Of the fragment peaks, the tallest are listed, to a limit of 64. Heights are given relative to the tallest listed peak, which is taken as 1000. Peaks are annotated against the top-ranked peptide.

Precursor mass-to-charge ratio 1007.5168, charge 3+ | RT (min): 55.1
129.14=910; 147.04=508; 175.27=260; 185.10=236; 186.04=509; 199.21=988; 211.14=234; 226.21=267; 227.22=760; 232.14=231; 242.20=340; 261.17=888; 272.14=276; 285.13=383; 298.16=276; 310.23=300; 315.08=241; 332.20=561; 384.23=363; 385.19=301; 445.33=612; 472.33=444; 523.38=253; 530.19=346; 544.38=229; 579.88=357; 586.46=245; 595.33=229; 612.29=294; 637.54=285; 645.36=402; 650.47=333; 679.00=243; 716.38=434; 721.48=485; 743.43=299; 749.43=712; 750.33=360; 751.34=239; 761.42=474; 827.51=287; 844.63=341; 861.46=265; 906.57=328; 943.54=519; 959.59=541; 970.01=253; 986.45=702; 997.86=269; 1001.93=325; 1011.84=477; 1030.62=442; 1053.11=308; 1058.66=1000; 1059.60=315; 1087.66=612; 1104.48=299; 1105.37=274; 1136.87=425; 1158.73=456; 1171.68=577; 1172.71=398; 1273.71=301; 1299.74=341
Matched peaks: y1 +K 147.04, y2 +N 261.17, y3 +A 332.20, y4 +L 445.33, y6 +AE 645.36, y7 +A 716.38, y8 +K 844.63, y10 +AD 1030.62, y11 +G 1087.66, y11++ 544.38, y12 +A 1158.73, y12++ 579.88, y13 +D 1273.71, y13++ 637.54, y15++ +TM(ox) 761.42, y17++ +AE 861.46, y22++ 1136.87, y28+++ 970.01, b2 +IL 227.22, b3 +A 298.16, b6 +EAN 612.29, b7 +H 749.43, b10 +PLV 1058.66, b11 +I 1171.68, b11++ 586.46, b12 +Q 1299.74, b12++ 650.47, y1-H2O 129.14, y8-NH3 827.51, b6-NH3 595.33, a2 199.21, y9 or b9 959.59, precursor-H2O+++ 1001.93, b7 isotope 750.33, b10 isotope 1059.60, b11 isotope 1172.71
Leading candidate: ILAEANHPLVIQAETM(ox)DAGADKAAELANK
Match confidence: 99%
Molecular formula: C129H214N36O45S
Matched intensity: 64%
Cleavages seen: 20 of 28
Protein match: Succinate--CoA ligase [ADP-forming] subunit beta (sucC, A0R3M4)
Location: 359-387
Taxon: Mycolicibacterium smegmatis
Observed mass: 3019.529 Da

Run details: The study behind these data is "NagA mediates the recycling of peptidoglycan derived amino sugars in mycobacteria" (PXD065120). In terms of species, the sample is from Mycolicibacterium smegmatis. Conditions of this sample: material: whole cells; medium: Middlebrook 7H9; time: mid-exponential phase (OD600 0.8); genotype: wild type. The protein sample was treated with trypsin for digestion. Instrument used: Orbitrap Fusion. The fragment scans are low resolution (about ±0.5 m/z).